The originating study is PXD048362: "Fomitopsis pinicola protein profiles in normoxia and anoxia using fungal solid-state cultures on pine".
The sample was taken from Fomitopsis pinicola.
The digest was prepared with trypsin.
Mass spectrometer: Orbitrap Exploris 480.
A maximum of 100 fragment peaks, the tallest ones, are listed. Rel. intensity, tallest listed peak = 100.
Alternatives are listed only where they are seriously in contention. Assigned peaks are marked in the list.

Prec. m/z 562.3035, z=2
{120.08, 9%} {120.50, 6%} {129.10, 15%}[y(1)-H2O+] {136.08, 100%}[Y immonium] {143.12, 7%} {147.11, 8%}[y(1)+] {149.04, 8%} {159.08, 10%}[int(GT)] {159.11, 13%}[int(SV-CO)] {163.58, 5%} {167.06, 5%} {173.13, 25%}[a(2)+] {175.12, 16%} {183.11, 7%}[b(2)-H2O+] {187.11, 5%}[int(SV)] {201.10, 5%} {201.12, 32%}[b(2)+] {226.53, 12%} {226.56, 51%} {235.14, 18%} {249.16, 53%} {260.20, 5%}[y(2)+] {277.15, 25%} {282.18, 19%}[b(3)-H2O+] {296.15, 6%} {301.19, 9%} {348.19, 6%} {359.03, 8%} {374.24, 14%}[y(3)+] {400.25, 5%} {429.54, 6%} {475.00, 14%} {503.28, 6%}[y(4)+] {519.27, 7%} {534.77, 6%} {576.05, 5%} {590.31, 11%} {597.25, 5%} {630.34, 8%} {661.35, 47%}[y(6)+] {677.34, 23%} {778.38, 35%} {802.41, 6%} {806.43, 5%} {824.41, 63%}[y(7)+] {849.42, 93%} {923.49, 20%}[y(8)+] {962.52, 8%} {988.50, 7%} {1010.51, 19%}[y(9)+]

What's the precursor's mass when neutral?
1122.592 Da, from (m/z − 1.00728) × 2.

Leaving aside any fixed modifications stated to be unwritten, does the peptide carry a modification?
Negative.

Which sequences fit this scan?
LSVYGTENLK
Probability correct: 99%
Alternatives: n/a
Further peaks fit a co-eluting peptide: YLATSASAWR, 2+, precursor 563.29. Ions: y(1)+ 175.12, b(2)+ 277.15, b(3)+ 348.19, y(4)+ 519.27, y(5)+ 590.31, y(6)+ 677.34, y(7)+ 778.38, y(8)+ 849.42